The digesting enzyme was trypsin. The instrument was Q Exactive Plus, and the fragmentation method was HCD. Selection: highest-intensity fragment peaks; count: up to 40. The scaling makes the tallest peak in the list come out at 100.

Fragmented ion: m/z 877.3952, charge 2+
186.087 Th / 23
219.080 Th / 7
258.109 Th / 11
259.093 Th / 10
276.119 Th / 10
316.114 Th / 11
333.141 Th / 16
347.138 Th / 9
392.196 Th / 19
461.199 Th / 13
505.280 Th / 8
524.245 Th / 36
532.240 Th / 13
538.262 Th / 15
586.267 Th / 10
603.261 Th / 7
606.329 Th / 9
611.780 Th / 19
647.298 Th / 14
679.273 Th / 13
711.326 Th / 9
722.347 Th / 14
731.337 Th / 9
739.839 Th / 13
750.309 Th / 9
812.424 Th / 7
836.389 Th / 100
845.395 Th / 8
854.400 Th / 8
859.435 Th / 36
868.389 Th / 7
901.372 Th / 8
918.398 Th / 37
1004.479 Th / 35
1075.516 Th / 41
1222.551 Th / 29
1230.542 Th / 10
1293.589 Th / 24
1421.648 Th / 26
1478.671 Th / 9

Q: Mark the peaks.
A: 186.087: internal QG; 219.080: internal AM[+15.9949]; 258.109: y2-H2O; 259.093: y2-NH3; 276.119: y2; 316.114: y3-NH3; 333.141: y3; 347.138: internal M[+15.9949]AQ; 461.199: y4; 524.245: b5; 532.240: y5; 538.262: b11²⁺; 586.267: internal PAAM[+15.9949]AQ; 603.261: b12-NH3²⁺; 611.780: b12²⁺; 647.298: b13²⁺; 679.273: y6; 711.326: b14²⁺; 722.347: b7; 739.839: b15²⁺; 750.309: y7; 836.389: b8; 845.395: precursor-CH4SO²⁺; 854.400: y9-CH4SO; 868.389: precursor-H2O²⁺; 901.372: y9-NH3; 918.398: y9; 1004.479: b10; 1075.516: b11; 1222.551: b12; 1230.542: y12; 1293.589: b13; 1421.648: b14; 1478.671: b15

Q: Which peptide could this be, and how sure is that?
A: R[+10.0083]GGNEPTNPAAM[+15.9949]AQGQE
ID confidence: very strong